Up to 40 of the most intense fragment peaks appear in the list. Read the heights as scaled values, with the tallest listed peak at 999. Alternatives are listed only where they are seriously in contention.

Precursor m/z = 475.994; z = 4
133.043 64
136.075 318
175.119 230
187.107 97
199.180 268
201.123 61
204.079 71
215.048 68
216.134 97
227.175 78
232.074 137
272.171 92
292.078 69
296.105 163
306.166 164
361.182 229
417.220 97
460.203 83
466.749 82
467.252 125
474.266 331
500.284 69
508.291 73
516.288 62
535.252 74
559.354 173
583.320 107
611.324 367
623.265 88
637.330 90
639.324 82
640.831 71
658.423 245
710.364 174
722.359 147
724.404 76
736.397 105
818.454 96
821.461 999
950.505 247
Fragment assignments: immonium C(cam) = 133.043, immonium Y = 136.075, y1 = 175.119, a2 = 199.180, internal AC[Carbamidomethyl]-CO = 204.079, internal SK = 216.134, b2 = 227.175, internal AC[Carbamidomethyl] = 232.074, y5++ = 306.166, y3 = 361.182, internal DSKE = 460.203, y8-H2O++ = 466.749, y4 = 474.266, y13+++ = 535.252, y10++ = 583.320, y5 = 611.324, y11++ = 640.831, y12++ = 722.359, y6 = 724.404, y7 = 821.461, y8 = 950.505
Leading candidate: LLAC[Carbamidomethyl]YDSKEPIHLGER, 0.99
Modified residues: carbamidomethylation on C4
Molecular formula: C83H133N23O26S
Matched intensity: 68%
Bonds covered: 12 of 15
Protein match: B3GALTL (MEDL_43662, A0A8S3TAM0)
Residues: 345-360
Protein's organism: Mytilus edulis
Measured neutral mass: 1899.947 Da
Residues the ladder does not order: S7-K8, G14-E15

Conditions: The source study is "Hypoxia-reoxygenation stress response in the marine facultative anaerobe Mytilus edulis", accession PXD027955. This sample is of Mytilus edulis origin. Sample details: material: digestive gland mitochondria; extract: phosphoprotein enrichment; treatment: hypoxia-reoxygenation (10 min anoxia, 15 min reoxygenation). Protein cleavage by trypsin. The measurements were made on Q Exactive.